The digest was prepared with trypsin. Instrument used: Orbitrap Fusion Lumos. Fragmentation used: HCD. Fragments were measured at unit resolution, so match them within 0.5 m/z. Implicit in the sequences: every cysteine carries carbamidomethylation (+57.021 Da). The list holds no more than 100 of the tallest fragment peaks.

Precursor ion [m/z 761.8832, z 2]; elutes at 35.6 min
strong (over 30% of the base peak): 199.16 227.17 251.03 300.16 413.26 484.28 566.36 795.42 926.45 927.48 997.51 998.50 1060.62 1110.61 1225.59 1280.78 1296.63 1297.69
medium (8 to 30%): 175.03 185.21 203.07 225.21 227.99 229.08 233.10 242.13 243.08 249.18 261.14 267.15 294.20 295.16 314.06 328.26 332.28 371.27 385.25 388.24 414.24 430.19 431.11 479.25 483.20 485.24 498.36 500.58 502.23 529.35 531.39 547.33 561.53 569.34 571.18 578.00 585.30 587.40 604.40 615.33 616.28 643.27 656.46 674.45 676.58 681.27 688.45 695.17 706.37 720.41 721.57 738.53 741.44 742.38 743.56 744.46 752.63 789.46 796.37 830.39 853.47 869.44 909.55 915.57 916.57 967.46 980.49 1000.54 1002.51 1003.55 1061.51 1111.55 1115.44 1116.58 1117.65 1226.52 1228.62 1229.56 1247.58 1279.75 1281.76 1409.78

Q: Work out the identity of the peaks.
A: 199.16 is a2; 227.17 is b2; 294.20 is y2; 385.25 is a4; 413.26 is b4; 414.24 is b4+i; 479.25 is y4; 498.36 is a5; 566.36 is y5; 569.34 is a6; 681.27 is y6; 795.42 is y7; 796.37 is y7+i; 926.45 is y8; 927.48 is y8+i; 980.49 is y9-NH3; 997.51 is y9; 998.50 is y9+i; 1110.61 is y10; 1111.55 is y10+i; 1225.59 is y11; 1226.52 is y11+i; 1296.63 is y12; 1297.69 is y12+i; 1409.78 is y13

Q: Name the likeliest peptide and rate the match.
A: ILADLAMNDSNAFK [99%]

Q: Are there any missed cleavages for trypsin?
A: The peptide contains none.

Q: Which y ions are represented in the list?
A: y2, y4, y5, y6, y7, y8, y9, y10, y11, y12 and y13.

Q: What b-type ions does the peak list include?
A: b2 and b4.

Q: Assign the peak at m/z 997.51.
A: The peak at m/z 997.51 belongs to y9, i.e. the last 9 residues (AMNDSNAFK), charge 1+.